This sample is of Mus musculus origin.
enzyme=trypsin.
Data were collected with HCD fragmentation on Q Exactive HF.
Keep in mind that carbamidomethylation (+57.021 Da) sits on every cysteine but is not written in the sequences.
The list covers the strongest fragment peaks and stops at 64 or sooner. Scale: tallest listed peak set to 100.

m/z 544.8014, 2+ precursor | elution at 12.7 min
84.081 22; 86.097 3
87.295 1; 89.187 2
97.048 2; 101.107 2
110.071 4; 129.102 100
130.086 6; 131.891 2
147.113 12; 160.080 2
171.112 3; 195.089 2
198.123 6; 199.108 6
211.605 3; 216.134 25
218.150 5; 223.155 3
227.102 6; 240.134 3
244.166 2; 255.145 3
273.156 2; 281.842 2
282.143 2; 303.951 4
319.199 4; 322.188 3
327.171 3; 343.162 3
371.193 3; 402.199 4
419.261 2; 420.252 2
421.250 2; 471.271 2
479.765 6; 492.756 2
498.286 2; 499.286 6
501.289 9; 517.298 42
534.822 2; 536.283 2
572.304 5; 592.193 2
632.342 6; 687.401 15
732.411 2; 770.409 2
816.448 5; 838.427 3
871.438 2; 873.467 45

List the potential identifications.
SKGEGIPTTAK 99%

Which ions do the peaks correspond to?
84.081,immonium K-17
86.097,immonium L/I
101.107,immonium K
129.102,y1-18
130.086,y1-17
147.113,y1
171.112,GI internal
198.123,b2-18
199.108,b2-17
216.134,b2
218.150,y2
255.145,b3-18
273.156,b3
319.199,y3
371.193,PTTA internal
402.199,b4
499.286,y5-18
501.289,y10^2
517.298,y5
536.283,p-17^2
572.304,b6
687.401,y7
770.409,b8
816.448,y8
873.467,y9